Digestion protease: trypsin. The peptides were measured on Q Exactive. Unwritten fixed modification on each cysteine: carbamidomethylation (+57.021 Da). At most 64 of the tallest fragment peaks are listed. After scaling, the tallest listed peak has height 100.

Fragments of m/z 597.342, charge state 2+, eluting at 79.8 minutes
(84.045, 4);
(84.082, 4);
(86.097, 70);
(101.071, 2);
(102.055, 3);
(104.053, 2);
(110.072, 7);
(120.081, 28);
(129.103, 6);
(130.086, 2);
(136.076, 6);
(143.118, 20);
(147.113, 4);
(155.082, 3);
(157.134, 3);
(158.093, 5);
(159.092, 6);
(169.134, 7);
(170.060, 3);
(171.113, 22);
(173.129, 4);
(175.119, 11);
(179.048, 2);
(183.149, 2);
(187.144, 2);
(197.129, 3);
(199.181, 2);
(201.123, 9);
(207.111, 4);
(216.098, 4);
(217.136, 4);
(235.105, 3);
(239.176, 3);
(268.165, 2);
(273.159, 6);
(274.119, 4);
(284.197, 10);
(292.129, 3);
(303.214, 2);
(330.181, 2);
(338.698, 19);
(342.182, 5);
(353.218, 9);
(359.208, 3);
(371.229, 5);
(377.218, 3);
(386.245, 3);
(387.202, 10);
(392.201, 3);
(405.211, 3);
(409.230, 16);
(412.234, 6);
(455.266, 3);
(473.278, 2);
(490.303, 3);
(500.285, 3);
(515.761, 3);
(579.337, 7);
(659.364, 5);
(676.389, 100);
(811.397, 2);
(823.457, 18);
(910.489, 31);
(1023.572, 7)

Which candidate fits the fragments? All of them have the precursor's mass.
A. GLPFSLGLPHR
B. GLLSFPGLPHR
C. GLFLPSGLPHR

(B)
b and y ions that find a matching peak: 6 for A, 12 for B and 5 for C.

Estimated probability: 99%
Identified fragments: 86.097 -> imm L/I | 110.072 -> imm H | 120.081 -> imm F | 143.118 -> a2 | 155.082 -> int(PG) | 158.093 -> y1-NH3 | 171.113 -> b2 | 173.129 -> int(LS-CO) | 175.119 -> y1 | 201.123 -> int(LS) | 207.111 -> int(SF-CO) | 235.105 -> int(SF) | 268.165 -> int(PGL) | 284.197 -> b3 | 330.181 -> y6-NH3++ | 338.698 -> y6++ | 353.218 -> b4-H2O | 371.229 -> b4 | 392.201 -> y3-NH3 | 409.230 -> y3 | 412.234 -> y7++ | 500.285 -> b5-H2O | 579.337 -> y5 | 659.364 -> y6-NH3 | 676.389 -> y6 | 823.457 -> y7 | 910.489 -> y8 | 1023.572 -> y9